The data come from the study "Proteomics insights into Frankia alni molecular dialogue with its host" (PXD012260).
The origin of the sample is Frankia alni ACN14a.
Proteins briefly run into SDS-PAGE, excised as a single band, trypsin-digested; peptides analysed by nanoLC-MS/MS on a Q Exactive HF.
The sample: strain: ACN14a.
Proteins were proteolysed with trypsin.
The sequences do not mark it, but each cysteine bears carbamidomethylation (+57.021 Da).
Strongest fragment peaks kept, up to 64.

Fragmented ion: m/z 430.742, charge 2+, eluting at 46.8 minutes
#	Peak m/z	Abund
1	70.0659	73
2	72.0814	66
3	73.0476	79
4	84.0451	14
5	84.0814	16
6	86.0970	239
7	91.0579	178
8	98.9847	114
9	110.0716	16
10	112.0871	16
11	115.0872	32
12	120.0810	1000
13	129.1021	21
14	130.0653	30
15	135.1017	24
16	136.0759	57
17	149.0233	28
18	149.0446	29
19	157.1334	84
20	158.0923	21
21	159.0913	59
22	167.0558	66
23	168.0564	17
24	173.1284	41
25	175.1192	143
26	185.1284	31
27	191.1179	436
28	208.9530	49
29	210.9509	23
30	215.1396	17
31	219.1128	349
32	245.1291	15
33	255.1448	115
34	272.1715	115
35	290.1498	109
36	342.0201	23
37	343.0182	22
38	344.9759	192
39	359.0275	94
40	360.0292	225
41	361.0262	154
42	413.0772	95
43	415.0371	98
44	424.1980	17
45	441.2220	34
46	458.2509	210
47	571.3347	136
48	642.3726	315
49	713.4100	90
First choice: FAAIWPR
Reliability: 99%
Alternatives: none in contention
Elemental formula: C43H61N11O8; Matched intensity: 66%; Bonds covered: 6 of 6; Protein match: Dioxygenase (FRAAL0273, Q0RTZ5); Taxon: Frankia alni
Identified fragments: [(70.07, "immonium P"), (86.10, "immonium L/I"), (112.09, "immonium R-NH3"), (120.08, "immonium F"), (157.13, "int AI-CO"), (158.09, "y1-NH3"), (159.09, "immonium W"), (175.12, "y1"), (185.13, "int AI"), (191.12, "a2"), (219.11, "b2"), (255.14, "y2-NH3"), (272.17, "y2"), (290.15, "b3"), (441.22, "y3-NH3"), (458.25, "y3"), (571.33, "y4"), (642.37, "y5"), (713.41, "y6")]